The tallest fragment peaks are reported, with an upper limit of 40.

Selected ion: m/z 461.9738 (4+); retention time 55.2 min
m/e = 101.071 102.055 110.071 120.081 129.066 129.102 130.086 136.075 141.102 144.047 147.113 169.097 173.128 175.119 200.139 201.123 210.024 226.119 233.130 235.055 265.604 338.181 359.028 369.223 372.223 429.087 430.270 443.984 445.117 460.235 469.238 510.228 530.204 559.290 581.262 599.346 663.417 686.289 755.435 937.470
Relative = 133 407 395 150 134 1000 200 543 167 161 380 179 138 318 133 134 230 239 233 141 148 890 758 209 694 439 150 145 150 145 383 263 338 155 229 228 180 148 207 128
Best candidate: KADGVHTVEPTEAGDYR
ID confidence: very likely, 90%
Elemental formula: C78H121N23O29 | Monoisotopic mass: 1843.8701 Da | Precursor error: -2.1 ppm | Bonds covered: 6 of 16 | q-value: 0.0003 | Organism: Mus musculus | Measured neutral mass: 1843.866 Da | Residues whose order the peaks leave open: K1-A2, D3-E9, P10-E12, G14-D15
What each peak is: y2 338.181 | Y immonium 136.075 | E immonium 102.055 | H immonium 110.071 | b9++ 469.238 | y1 175.119 | y4 510.228 | y5 581.262 | b11-H2O++ 559.290 | b9-H2O++ 460.235 | b2 200.139 | b9 937.470
Probable co-eluting peptide: AHSSM[+15.9949]VGVNLPQK, 3+, precursor 461.91. Ions: y1 147.113 | y3 372.223 | b5 530.204 | y5 599.346 | b7 686.289 | y7 755.435

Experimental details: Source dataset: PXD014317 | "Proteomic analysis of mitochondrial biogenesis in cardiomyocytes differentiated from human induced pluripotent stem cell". The study's record names Homo sapiens and Mus musculus. Recorded for this sample: material: heart; time: neonatal (postnatal day 1); extract: mitochondria-enriched protein extract. Peptides were generated by digestion with trypsin. Acquired on Q Exactive.